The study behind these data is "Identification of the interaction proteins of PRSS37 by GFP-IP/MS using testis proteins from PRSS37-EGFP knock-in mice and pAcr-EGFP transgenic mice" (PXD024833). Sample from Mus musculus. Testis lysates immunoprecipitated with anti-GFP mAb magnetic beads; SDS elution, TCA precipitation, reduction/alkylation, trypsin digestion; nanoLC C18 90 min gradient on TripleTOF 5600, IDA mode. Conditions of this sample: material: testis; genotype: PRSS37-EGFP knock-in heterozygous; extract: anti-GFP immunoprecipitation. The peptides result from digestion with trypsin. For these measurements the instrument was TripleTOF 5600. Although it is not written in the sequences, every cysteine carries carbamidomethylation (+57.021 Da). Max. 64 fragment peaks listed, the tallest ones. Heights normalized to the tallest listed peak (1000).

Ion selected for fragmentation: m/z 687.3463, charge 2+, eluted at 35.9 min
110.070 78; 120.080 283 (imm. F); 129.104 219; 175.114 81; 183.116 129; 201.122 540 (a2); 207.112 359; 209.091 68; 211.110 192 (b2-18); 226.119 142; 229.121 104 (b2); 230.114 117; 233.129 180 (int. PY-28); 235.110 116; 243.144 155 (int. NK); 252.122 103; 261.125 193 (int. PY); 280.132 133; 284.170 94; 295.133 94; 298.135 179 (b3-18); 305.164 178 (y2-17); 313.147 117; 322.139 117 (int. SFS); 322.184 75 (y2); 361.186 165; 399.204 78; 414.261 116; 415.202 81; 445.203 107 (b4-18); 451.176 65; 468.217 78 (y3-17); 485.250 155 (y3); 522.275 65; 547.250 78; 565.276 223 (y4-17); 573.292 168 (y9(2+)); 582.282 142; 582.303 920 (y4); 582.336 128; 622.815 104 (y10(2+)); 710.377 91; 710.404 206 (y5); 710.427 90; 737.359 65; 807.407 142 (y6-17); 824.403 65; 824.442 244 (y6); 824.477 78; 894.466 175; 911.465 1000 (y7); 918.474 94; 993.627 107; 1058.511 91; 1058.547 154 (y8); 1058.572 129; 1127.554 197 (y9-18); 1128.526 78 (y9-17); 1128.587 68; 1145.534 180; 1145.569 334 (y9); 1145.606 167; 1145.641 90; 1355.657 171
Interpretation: EVSFSNKPYFR, secure
PTMs: none
Calculated monoisotopic mass: 1372.6776 Da
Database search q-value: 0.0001
Source protein: Vacuolar protein sorting-associated protein 51 homolog (Vps51, Q3UVL4)
Organism: Mus musculus
Observed mass: 1372.678 Da